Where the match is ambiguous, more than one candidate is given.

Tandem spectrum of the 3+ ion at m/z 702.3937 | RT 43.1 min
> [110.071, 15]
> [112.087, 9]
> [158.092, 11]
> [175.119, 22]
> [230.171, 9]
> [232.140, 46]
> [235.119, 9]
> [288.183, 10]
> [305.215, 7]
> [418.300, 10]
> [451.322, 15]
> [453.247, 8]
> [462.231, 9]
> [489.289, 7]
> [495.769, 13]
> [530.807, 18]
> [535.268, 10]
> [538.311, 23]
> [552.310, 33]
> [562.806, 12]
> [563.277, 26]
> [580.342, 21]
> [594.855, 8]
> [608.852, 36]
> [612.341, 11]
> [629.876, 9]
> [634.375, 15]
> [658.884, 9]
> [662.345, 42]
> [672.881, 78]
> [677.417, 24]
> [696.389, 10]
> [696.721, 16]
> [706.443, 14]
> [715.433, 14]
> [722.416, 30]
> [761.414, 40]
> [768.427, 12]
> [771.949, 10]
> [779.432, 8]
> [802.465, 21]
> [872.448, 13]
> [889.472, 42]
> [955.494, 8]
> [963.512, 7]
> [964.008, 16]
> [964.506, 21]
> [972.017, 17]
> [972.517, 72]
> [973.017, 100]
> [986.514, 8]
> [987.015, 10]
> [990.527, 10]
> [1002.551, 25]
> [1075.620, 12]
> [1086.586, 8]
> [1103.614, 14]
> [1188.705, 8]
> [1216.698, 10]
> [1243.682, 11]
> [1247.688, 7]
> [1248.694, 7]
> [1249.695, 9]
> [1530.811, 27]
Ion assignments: 175.119 y1 +R, 232.140 y2 +G, 462.231 y4 +TE, 563.277 y5 +T, 662.345 y6 +V, 761.414 y7 +V, 889.472 y8 +Q, 1002.551 y9 +I, 1530.811 y15, 288.183 b2²⁺ +(tmtpro)-NR, 990.527 b7, 495.769 b7²⁺, 1103.614 b8 +L, 552.310 b8²⁺, 1216.698 b9 +I, 608.852 b9²⁺, 672.881 b10²⁺ +Q, 722.416 b11²⁺ +V, 771.949 b12²⁺ +V, 158.092 y1-NH3, 872.448 y8-NH3, 972.517 b7-H2O, 1086.586 b8-NH3, 1075.620 a8, 1188.705 a9, 696.389 precursor-H2O³⁺, 696.721 precursor-NH3³⁺, 112.087 R-NH3 immonium, 305.215 tag ion
Peptide candidates:
1. (tmtpro)-NRPSSGSLIQVVTTEGR [secure]
Modifications: a TMTpro tag on the N-terminus | Calculated mass: 2104.1561 Da | Backbone bonds with an ion: 10 of 16 | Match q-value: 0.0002 | Species: Homo sapiens | Measured neutral mass: 2104.159 Da | Stretches of unproven order: N1-R2, P3-S7, T14-E15

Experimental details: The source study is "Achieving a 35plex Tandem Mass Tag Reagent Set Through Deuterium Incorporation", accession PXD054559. The sample originates from Homo sapiens. Sample details: material: cells. The peptides come from proteins digested with trypsin. Precursor fragmentation: HCD.